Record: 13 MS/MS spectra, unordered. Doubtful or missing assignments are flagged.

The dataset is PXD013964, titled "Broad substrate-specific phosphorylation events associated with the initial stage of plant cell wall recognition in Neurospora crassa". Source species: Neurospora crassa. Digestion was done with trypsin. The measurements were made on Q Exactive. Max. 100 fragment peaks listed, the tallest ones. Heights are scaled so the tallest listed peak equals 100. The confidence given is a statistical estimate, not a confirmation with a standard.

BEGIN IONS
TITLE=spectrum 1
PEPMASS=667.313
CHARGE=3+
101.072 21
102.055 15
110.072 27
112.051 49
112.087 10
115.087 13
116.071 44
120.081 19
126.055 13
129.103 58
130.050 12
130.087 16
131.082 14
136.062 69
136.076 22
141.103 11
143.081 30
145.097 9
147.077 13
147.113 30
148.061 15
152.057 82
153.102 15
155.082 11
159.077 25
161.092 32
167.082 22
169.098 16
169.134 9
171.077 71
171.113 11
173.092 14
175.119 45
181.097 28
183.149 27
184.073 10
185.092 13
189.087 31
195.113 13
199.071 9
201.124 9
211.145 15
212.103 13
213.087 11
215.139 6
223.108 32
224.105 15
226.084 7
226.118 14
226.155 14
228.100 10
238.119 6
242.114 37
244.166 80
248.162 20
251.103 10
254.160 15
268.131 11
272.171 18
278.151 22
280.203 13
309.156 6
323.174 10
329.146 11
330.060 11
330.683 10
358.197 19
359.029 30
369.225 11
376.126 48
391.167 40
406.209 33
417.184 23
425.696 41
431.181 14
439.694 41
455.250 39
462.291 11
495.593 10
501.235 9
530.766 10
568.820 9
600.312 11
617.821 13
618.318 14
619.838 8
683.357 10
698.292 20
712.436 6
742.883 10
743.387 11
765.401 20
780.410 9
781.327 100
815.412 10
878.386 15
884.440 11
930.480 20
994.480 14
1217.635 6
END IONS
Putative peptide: STASAS[Phospho]PTSTSTEHLTLTK
Chance of being right: 60%
Competing matches: STASASPT[Phospho]STSTEHLTLTK, 10%; STASASPTS[Phospho]TSTEHLTLTK, 5%; something else, 25%
Ion assignments for the first candidate: imm E at 102.06; imm H at 110.07; y2-NH3 2+ at 116.07; y1-H2O at 129.10; y1-NH3 at 130.09; y1 at 147.11; a2 at 161.09; b2-H2O at 171.08; b2 at 189.09; b3-H2O at 242.11; y2 at 248.16; b4-H2O at 329.15; y4 at 462.29; y11-H2O 2+ at 600.31; y6 at 712.44; y14-H3PO4 2+ at 742.88; y14-H3PO4 2+ 13C at 743.39; y11 at 1217.64

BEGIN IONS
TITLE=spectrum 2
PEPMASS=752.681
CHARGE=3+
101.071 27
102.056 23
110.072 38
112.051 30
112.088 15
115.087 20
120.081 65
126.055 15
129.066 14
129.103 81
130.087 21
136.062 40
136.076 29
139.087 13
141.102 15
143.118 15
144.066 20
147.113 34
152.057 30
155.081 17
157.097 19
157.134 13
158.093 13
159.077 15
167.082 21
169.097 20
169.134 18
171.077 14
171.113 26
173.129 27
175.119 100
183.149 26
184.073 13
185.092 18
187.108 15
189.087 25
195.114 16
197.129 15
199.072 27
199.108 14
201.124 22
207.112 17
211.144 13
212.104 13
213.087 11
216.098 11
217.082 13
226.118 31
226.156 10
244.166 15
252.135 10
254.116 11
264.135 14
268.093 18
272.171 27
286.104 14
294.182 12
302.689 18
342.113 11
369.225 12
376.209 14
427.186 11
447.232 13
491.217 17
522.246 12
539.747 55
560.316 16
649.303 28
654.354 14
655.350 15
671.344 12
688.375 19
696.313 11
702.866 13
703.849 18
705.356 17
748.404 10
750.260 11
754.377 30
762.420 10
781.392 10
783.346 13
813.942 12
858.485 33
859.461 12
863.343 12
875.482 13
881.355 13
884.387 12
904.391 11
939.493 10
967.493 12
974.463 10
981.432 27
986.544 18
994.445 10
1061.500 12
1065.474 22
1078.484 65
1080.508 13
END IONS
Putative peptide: NRS[Phospho]DQSILAIPPTSSSTMDR
Chance of being right: 75%
Competing matches: NRSDQS[Phospho]ILAIPPTSSSTMDR, 10%
Protein: Rhodopsin domain-containing protein (NCU09201, Q1K6D9)
Ion assignments for the first candidate: imm Q at 101.07; imm R-NH3 at 112.09; y1-NH3 at 158.09; y1 at 175.12; y9 2+ at 491.22; y10 2+ at 539.75; b13-H3PO4 2+ at 688.38; b6-H2O at 750.26; b7-H2O at 863.34; b7 at 881.36; y8 at 884.39; b9-H3PO4 at 967.49; y9 at 981.43; b8 at 994.45; b9 at 1065.47; y10 at 1078.48

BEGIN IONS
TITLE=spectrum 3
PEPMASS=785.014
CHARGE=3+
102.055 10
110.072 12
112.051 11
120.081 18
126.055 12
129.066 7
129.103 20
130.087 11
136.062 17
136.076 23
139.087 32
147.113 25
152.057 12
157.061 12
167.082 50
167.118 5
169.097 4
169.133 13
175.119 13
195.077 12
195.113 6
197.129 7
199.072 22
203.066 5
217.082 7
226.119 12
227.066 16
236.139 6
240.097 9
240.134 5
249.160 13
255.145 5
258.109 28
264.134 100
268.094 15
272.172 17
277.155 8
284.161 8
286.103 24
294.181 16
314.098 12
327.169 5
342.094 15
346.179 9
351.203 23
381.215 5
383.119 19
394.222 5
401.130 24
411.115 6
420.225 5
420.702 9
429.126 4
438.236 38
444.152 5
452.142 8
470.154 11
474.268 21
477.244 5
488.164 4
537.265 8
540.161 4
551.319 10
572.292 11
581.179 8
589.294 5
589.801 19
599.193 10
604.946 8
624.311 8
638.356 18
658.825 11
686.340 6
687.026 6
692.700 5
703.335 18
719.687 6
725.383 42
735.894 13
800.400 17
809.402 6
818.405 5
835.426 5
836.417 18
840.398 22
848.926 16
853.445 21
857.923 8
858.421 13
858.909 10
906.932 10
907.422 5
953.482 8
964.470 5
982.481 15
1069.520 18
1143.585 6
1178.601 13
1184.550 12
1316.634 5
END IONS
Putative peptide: IYS[Phospho]PPPVSSS[Phospho]PQLHNDTTPR
Chance of being right: 95%
Competing matches: none in contention
Monoisotopic mass: 2352.0189 Da | Protein: Fso1 (so, Q7SDK1) | Residues whose order the peaks leave open: I1-Y2, P4-S10, P11-Q12
Ion assignments: imm H at 110.07; imm Y at 136.08; y1 at 175.12; a2 at 249.16; y2-NH3 at 255.15; y2 at 272.17; b2 at 277.16; b3-H3PO4 at 346.18; y7 2+ at 420.70; b3 at 444.15; y4 at 474.27; y8 2+ at 477.24; y5 at 589.29; y10 2+ at 589.80; y11-H3PO4 2+ at 624.31; y6 at 703.34; y15-H3PO4 2+ at 809.40; y7 at 840.40; y16-H3PO4 2+ at 857.92; y16-H3PO4 2+ 13C at 858.42; y8 at 953.48; y10 at 1178.60

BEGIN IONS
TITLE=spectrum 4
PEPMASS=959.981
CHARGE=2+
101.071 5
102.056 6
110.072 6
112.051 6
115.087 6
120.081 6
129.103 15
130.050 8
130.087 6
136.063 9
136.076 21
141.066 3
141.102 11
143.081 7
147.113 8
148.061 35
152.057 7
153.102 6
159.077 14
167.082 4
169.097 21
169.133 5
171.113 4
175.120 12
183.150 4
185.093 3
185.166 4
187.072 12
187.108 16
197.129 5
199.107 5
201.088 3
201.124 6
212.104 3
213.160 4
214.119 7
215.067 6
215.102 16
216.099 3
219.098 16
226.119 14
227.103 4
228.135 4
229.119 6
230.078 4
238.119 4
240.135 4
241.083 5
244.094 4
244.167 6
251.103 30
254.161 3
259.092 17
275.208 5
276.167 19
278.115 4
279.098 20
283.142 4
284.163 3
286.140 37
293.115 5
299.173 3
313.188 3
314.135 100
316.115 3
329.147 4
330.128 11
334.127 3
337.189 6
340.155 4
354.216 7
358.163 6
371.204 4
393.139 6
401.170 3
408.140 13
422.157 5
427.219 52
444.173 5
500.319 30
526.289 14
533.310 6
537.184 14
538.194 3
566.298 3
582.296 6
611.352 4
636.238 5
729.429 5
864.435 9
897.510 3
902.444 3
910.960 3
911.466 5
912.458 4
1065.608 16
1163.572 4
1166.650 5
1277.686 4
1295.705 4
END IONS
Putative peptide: [Acetyl]-GDVLVETPAS[Phospho]VTQPQKK
Chance of being right: 95%
Competing matches: none in contention
Monoisotopic mass: 1917.9449 Da | Protein: 26S proteasome regulatory subunit 6B homolog (rpt-3, Q7RVB2) | Residues whose order the peaks leave open: G1-D2, E6-T7, P8-V11, T12-Q13, P14-Q15
Ion assignments: imm Q at 101.07; imm E at 102.06; y1-H2O at 129.10; y1-NH3 at 130.09; y1 at 147.11; a2 at 187.07; b2 at 215.07; y2 at 275.21; a3 at 286.14; b3 at 314.14; int. PQK at 354.22; b4 at 427.22; y4 at 500.32; b5 at 526.29; y10-H3PO4 2+ at 533.31; y10 2+ at 582.30; y5-NH3 at 611.35; y6 at 729.43; y8-H3PO4 at 897.51; y10-H3PO4 at 1065.61; y11-H3PO4 at 1166.65; y12-H3PO4 at 1295.71

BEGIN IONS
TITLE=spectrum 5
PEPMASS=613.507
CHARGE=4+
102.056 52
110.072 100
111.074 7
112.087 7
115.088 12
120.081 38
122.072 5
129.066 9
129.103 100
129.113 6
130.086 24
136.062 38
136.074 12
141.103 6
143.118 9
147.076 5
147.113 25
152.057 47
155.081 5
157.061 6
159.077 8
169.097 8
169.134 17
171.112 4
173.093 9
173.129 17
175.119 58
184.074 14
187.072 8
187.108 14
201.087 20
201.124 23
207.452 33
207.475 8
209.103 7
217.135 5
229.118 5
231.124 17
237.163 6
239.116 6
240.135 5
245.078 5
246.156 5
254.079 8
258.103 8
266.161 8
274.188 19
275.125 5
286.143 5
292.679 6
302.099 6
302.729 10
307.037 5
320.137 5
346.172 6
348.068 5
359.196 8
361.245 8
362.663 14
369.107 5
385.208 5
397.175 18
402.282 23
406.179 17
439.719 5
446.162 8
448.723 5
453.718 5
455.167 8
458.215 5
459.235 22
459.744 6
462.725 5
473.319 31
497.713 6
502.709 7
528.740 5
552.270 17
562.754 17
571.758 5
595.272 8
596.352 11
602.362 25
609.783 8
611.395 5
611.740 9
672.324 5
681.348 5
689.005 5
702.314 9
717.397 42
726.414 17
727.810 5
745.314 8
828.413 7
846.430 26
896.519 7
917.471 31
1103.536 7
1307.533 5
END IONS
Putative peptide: KHHAESSSSS[Phospho]DDGEAEDEAKVR
Chance of being right: 30%
Competing matches: KHHAESSSS[Phospho]SDDGEAEDEAKVR, 30%; KHHAESSS[Phospho]SSDDGEAEDEAKVR, 15%; KHHAESS[Phospho]SSSDDGEAEDEAKVR, 15%; something else, 10%
Protein: Thiamine thiazole synthase (NCU06110, Q1K6I4)
Ion assignments for the first candidate: imm E at 102.06; imm H at 110.07; imm H 13C at 111.07; imm R-NH3 at 112.09; imm R at 129.11; y1 at 175.12; b4-NH3 2+ at 229.12; y4 2+ at 237.16; b2 at 266.16; y2 at 274.19; y5-H2O 2+ at 292.68; int. DGE at 302.10; y6 2+ at 359.20; b3-H2O at 385.21; y3 at 402.28; y8 2+ at 459.24; y4 at 473.32; y10 2+ at 552.27; y5 at 602.36; y11 2+ at 609.78; b6-H2O at 672.32; y7-H2O at 828.41; y7 at 846.43; y8 at 917.47; y10 at 1103.54; b13-H3PO4 at 1307.53

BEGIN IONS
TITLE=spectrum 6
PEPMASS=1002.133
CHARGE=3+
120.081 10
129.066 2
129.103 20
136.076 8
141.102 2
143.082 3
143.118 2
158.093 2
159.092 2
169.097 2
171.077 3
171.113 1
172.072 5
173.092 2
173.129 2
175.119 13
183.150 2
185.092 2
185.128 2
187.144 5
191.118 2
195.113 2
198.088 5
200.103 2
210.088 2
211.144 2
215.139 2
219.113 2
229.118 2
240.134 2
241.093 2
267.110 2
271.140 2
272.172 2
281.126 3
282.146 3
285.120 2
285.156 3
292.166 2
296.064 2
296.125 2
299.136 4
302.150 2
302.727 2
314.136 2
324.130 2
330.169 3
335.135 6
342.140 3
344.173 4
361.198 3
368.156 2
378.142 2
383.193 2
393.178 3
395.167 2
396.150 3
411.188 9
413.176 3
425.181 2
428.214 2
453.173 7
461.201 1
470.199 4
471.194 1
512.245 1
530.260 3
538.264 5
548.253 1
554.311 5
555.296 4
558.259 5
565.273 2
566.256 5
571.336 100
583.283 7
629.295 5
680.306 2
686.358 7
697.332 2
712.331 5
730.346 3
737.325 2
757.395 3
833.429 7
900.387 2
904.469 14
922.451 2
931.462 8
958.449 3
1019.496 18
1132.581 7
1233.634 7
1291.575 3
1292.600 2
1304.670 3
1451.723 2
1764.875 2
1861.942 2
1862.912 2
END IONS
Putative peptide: AGS[Phospho]TNGINGYKPPSEFATLDAFDPLWR
Chance of being right: 90%
Competing matches: AGST[Phospho]NGINGYKPPSEFATLDAFDPLWR, 5%
Monoisotopic mass: 3003.3804 Da | Protein: WASP-like protein las17p (NCU07438, Q7SF15) | Residues whose order the peaks leave open: A1-G2, T4-K11, P13-E15, P24-L25
Ion assignments for the first candidate: imm F at 120.08; b2 at 129.07; imm Y at 136.08; int. GI-CO at 143.12; y1-NH3 at 158.09; imm W at 159.09; int. GI at 171.11; int. NG at 172.07; int. AT at 173.09; y1 at 175.12; int. PL-CO at 183.15; int. PS at 185.09; int. TL-CO at 187.14; int. FA-CO at 191.12; int. PP at 195.11; b3-H3PO4 at 198.09; int. PL at 211.14; int. TL at 215.14; int. FA at 219.11; int. LD at 229.12; int. PPS at 282.15; int. NGI at 285.16; int. YK at 292.17; b3 at 296.06; int. PSE-H2O at 296.13; b4-H3PO4 at 299.14; int. PSE at 314.14; int. TLD at 330.17; int. NGY at 335.14; y2-NH3 at 344.17; y2 at 361.20; int. PPSE at 411.19; b5-H3PO4 at 413.18; int. PSEF at 461.20; b6-H3PO4 at 470.20; y4-NH3 at 554.31; int. PPSEF at 558.26; y4 at 571.34; b7-H3PO4 at 583.28; int. PPSEFA at 629.30; y5 at 686.36; b8-H3PO4 at 697.33; y6 at 833.43; y7 at 904.47; y16-H2O 2+ at 922.45; y16 2+ at 931.46; y8 at 1019.50; y9 at 1132.58; y10 at 1233.63; y11 at 1304.67; y12 at 1451.72; y15 at 1764.88

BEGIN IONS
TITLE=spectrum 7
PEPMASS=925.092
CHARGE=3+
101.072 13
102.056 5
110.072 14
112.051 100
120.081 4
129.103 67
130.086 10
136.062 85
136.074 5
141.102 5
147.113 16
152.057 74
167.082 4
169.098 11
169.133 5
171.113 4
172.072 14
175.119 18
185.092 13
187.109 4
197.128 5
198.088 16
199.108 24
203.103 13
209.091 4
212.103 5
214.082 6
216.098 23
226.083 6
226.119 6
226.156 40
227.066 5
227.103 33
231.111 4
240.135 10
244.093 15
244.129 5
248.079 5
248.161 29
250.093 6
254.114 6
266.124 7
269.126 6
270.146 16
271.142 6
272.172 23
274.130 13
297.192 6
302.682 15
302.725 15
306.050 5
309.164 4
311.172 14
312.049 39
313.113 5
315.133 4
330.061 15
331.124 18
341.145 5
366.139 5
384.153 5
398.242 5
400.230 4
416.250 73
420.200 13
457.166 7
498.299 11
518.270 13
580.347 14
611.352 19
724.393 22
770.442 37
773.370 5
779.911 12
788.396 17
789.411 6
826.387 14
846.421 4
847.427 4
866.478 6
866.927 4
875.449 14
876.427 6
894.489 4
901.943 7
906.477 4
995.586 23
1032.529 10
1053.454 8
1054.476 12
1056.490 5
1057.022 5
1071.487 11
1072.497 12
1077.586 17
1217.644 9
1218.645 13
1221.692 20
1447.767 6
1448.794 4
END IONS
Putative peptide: GSS[Phospho]QDAQSIQDEPEPEPKPASVPATK
Chance of being right: 35%
Competing matches: GSSQDAQS[Phospho]IQDEPEPEPKPASVPATK, 30%; GS[Phospho]SQDAQSIQDEPEPEPKPASVPATK, 25%
Protein: General negative regulator of transcription subunit (NCU03855, V5IKZ2)
Ion assignments for the first candidate: imm Q at 101.07; imm E at 102.06; y1-H2O at 129.10; y1-NH3 at 130.09; y1 at 147.11; b3-H3PO4 at 214.08; y2 at 248.16; int. PAT at 270.15; int. KPA at 297.19; int. QDA at 315.13; y4-H2O at 398.24; y4 at 416.25; b5-H3PO4 at 457.17; y10 2+ at 498.30; int. PKPASV at 580.35; y12 2+ at 611.35; y14 2+ at 724.39; y8 at 770.44; y15-H2O 2+ at 779.91; y16 2+ at 846.42; y17-NH3 2+ at 901.94; y10 at 995.59; y12 at 1221.69; y14 at 1447.77

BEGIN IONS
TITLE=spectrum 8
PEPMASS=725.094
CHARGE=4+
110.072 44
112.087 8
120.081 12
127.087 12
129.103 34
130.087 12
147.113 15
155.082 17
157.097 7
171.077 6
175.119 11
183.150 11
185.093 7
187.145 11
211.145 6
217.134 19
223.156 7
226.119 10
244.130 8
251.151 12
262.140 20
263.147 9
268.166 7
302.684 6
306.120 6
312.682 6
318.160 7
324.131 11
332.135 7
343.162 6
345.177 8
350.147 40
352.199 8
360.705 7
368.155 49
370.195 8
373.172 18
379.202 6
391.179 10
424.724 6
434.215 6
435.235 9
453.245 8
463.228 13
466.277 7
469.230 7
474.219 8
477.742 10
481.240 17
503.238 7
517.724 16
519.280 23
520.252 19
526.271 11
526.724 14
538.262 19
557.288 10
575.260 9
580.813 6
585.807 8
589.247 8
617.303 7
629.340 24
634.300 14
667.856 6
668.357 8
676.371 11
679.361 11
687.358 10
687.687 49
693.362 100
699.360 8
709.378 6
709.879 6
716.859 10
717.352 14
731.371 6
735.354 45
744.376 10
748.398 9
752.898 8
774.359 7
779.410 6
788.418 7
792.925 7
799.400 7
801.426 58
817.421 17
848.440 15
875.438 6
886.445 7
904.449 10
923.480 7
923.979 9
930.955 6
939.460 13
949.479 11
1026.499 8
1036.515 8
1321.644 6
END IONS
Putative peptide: ETHLGPLSSPFSRS[Phospho]PSTSTITDKEDK
Chance of being right: 60%
Competing matches: ETHLGPLSSPFS[Phospho]RSPSTSTITDKEDK, 20%; ETHLGPLSS[Phospho]PFSRSPSTSTITDKEDK, 10%
Protein: non-specific serine/threonine protein kinase (stk-50, Q7RVX6)
Ion assignments for the first candidate: imm H at 110.07; imm R-NH3 at 112.09; imm F at 120.08; y1-H2O at 129.10; y1-NH3 at 130.09; y1 at 147.11; y2-H2O at 244.13; y2 at 262.14; int. LGP at 268.17; b6 2+ at 318.16; int. TDK at 345.18; b3-H2O at 350.15; int. THL at 352.20; b3 at 368.16; y3-H2O at 373.17; y3 at 391.18; y7 2+ at 424.72; a4 at 453.25; b4-H2O at 463.23; int. TDKE at 474.22; b4 at 481.24; y4 at 519.28; b5-H2O at 520.25; b5 at 538.26; b6-H2O at 617.30; y5 at 634.30; y6-H2O at 717.35; y6 at 735.35; b7 at 748.40; b8-H2O at 817.42; y7 at 848.44; b9-H2O at 904.45; y17-H3PO4 2+ at 939.46; y8 at 949.48; y19-H3PO4 2+ at 1026.50; y9 at 1036.52; y12 at 1321.64

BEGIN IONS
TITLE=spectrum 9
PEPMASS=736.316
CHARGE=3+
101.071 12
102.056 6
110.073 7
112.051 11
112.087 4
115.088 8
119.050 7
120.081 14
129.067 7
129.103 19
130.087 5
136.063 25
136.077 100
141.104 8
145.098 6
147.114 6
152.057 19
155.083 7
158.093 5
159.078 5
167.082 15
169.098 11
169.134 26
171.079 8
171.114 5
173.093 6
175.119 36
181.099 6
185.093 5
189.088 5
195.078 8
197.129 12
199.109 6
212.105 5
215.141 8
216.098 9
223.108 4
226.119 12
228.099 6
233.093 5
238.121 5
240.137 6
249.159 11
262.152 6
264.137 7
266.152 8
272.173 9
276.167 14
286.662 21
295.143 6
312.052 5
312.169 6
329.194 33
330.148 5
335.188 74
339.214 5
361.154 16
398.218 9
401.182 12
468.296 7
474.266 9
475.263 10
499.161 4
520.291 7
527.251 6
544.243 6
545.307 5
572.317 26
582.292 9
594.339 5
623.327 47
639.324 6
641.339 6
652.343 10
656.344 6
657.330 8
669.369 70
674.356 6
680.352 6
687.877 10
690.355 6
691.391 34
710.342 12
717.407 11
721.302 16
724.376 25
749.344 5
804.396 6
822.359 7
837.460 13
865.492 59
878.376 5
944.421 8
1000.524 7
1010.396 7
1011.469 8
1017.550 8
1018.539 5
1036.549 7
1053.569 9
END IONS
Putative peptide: STGAS[Phospho]PVQSDVYITPQS[Phospho]PGR
Chance of being right: 80%
Competing matches: STGASPVQS[Phospho]DVYITPQS[Phospho]PGR, 10%; S[Phospho]TGASPVQSDVYITPQS[Phospho]PGR, 5%
Protein: Uncharacterized protein (NCU04227, Q1K6U6)
Ion assignments for the first candidate: imm Q at 101.07; imm R-NH3 at 112.09; imm Y at 136.08; y1-NH3 at 158.09; b2-H2O at 171.08; y1 at 175.12; b2 at 189.09; b3-H2O at 228.10; y3-NH3 at 312.17; y3 at 329.19; y6 2+ at 361.15; y4-H3PO4 at 398.22; int. PVQSD at 527.25; b7-H3PO4 at 582.29; y6-H3PO4 at 623.33; b8-H3PO4 at 710.34; y6 at 721.30; y7-H3PO4 at 724.38; y7 at 822.36; y8-H3PO4 at 837.46; y9-H3PO4 at 1000.52; b10 at 1010.40; b11-H3PO4 at 1011.47

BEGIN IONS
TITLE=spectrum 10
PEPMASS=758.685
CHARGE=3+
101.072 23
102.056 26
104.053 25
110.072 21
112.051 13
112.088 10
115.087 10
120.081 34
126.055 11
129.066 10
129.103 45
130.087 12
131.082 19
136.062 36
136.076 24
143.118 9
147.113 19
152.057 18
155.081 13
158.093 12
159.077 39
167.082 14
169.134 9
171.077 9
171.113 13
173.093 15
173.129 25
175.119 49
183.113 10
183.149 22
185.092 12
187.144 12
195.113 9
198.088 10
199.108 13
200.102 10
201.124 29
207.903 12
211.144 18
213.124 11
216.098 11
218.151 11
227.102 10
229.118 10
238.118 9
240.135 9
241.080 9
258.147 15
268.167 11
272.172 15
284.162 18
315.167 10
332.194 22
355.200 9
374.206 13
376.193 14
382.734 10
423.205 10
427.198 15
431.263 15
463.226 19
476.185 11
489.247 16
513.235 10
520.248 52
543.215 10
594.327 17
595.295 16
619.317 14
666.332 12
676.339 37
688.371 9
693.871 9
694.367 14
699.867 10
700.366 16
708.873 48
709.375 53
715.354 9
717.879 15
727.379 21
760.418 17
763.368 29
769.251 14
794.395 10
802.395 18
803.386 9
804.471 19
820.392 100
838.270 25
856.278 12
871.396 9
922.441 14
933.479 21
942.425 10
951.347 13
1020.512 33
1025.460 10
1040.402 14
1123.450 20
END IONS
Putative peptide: DRS[Phospho]DSGASLATLSLGSGVGSGSGR
Chance of being right: 50%
Competing matches: DRSDS[Phospho]GASLATLSLGSGVGSGSGR, 50%
Protein: C2 NT-type domain-containing protein (NCU00689, V5IQH2)
Ion assignments for the first candidate: imm R-NH3 at 112.09; y1-NH3 at 158.09; y1 at 175.12; int. SGA-H2O at 198.09; int. SGA at 216.10; int. SLG-H2O at 240.14; int. SLG at 258.15; int. LGSG at 315.17; y4 at 376.19; y5 at 463.23; b9-H2O 2+ at 476.19; y6 at 520.25; b5-H3PO4 at 543.22; y7 at 619.32; y8 at 676.34; y9 at 763.37; b7 at 769.25; y10 at 820.39; b8-H2O at 838.27; b8 at 856.28; b9-H3PO4 at 871.40; y11 at 933.48; b10-H3PO4 at 942.43; b9-H2O at 951.35; y12 at 1020.51; b10 at 1040.40; b11-H2O at 1123.45

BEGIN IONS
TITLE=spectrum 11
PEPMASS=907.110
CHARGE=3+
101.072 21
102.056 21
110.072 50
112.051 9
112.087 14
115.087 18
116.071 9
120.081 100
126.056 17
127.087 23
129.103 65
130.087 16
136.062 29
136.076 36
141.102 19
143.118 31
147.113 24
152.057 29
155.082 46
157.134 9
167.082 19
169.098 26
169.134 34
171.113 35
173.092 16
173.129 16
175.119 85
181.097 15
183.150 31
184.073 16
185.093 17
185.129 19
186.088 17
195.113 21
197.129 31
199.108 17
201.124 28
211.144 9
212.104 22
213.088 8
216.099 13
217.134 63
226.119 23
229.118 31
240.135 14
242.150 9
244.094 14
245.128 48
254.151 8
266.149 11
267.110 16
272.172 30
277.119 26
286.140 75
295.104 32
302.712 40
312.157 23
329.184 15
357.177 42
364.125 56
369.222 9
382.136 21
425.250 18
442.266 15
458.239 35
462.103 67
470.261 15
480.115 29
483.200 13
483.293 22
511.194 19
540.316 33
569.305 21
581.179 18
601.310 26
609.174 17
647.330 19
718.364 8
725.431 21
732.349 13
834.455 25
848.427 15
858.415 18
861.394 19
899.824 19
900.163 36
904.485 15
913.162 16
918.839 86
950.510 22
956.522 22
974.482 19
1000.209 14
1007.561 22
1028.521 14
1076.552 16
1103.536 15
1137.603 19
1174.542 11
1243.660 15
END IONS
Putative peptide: GLDLAPPPPSPDT[Phospho]PFPWEGKGPPAAK
Chance of being right: 45%
Competing matches: GLDLAPPPPS[Phospho]PDTPFPWEGKGPPAAK, 40%
Protein: tRNA pseudouridine(55) synthase (NCU04153, Q1K7K6)
Ion assignments for the first candidate: imm E at 102.06; imm F at 120.08; y1-H2O at 129.10; y1-NH3 at 130.09; a2 at 143.12; y1 at 147.11; b2 at 171.11; y2-NH3 at 201.12; y5 2+ at 242.15; b3 at 286.14; a5 at 442.27; b5 at 470.26; y5 at 483.29; y6 at 540.32; y11 2+ at 569.31; y8 at 725.43; y21-H3PO4 2+ at 1076.55; y11 at 1137.60

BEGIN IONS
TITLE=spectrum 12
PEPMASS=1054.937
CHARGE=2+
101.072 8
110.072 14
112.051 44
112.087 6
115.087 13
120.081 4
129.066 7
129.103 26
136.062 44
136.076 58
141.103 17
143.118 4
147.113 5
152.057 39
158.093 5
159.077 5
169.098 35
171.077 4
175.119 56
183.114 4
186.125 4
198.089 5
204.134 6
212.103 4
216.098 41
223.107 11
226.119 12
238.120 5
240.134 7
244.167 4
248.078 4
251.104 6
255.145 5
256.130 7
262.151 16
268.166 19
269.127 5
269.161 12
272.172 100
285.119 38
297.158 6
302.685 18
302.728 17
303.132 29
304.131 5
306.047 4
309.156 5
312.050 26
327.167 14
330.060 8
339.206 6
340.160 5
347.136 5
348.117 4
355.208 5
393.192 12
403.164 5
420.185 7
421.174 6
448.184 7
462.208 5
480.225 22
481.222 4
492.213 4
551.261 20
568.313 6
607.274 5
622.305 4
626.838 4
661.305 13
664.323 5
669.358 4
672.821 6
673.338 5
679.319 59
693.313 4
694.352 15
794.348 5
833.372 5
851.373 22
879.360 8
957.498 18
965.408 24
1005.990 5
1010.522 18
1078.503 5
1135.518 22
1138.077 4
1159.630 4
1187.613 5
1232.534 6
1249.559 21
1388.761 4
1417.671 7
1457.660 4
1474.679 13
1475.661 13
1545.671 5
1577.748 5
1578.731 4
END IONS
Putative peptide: TNSYAGS[Phospho]VNGLNGDGAASMSR
Chance of being right: 98%
Competing matches: none in contention
Monoisotopic mass: 2107.8630 Da | Protein: PH domain-containing protein (NCU02425, V5IKZ9) | Residues whose order the peaks leave open: T1-N2, Y4-V8
Ion assignments: imm R-NH3 at 112.09; imm Y at 136.08; y1-NH3 at 158.09; y1 at 175.12; b2-H2O at 198.09; b2 at 216.10; y2 at 262.15; b3-H2O at 285.12; b3 at 303.13; y3 at 393.19; b4-H2O at 448.18; y4 at 480.23; y5 at 551.26; y6 at 622.31; y7-H2O at 661.31; y7 at 679.32; y8 at 794.35; y9 at 851.37; y10 at 965.41; y11 at 1078.50; y12 at 1135.52; y13-NH3 at 1232.53; y13 at 1249.56; y16-H3PO4 at 1474.68

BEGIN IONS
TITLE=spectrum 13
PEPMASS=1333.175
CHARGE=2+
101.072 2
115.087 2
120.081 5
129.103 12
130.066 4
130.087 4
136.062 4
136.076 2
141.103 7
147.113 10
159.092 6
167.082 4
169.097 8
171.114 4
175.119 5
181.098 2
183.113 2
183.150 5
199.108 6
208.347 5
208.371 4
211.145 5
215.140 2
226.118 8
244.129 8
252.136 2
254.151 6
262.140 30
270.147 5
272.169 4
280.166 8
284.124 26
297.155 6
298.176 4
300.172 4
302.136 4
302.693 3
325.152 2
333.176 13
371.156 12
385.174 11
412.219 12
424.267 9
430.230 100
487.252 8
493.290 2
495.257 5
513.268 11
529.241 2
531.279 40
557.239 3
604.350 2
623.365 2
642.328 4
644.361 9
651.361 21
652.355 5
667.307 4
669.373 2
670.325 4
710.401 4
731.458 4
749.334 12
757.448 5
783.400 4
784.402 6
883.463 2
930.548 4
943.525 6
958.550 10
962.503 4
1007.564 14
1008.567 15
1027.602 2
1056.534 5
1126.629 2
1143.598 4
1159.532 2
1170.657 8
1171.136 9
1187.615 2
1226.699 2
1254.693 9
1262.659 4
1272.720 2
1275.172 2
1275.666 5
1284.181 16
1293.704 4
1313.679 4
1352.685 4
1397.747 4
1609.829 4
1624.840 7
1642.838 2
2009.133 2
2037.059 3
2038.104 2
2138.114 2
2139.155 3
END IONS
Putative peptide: TGS[Phospho]PLGRPPLPAQPTGDWLITPADK
Chance of being right: 55%
Competing matches: T[Phospho]GSPLGRPPLPAQPTGDWLITPADK, 45%
Protein: EF hand domain-containing protein (NCU09469, Q7SC12)
Ion assignments for the first candidate: imm Q at 101.07; y1-H2O at 129.10; y1-NH3 at 130.09; int. PA-CO at 141.10; y1 at 147.11; imm W at 159.09; int. PA at 169.10; int. LG at 171.11; int. PT-H2O at 181.10; int. PL-CO at 183.15; int. PT at 199.11; int. PL at 211.15; int. IT at 215.14; int. QP at 226.12; y2-H2O at 244.13; int. TPA-H2O at 252.14; y2 at 262.14; int. TPA at 270.15; int. PAD at 284.12; int. PAQ at 297.16; int. WL at 300.17; b4-H3PO4 at 325.15; y3 at 333.18; int. PTGD at 371.16; int. TPAD at 385.17; y4-H2O at 412.22; int. PLGR at 424.27; y4 at 430.23; b6-H3PO4 at 495.26; y5-H2O at 513.27; y5 at 531.28; int. PTGDW at 557.24; int. PPLPAQ at 604.35; y6 at 644.36; b7-H3PO4 at 651.36; int. PTGDWL at 670.33; b7 at 749.33; y7 at 757.45; y8 at 943.53; b10-H3PO4 at 958.55; b19-H3PO4 2+ at 962.50; b10 at 1056.53; b12-H3PO4 at 1126.63; y22 2+ at 1170.66; b13-H3PO4 at 1254.69; prec-H3PO4 2+ at 1284.18; y12 at 1313.68; b13 at 1352.69; y15 at 1609.83; b17-H3PO4 at 1624.84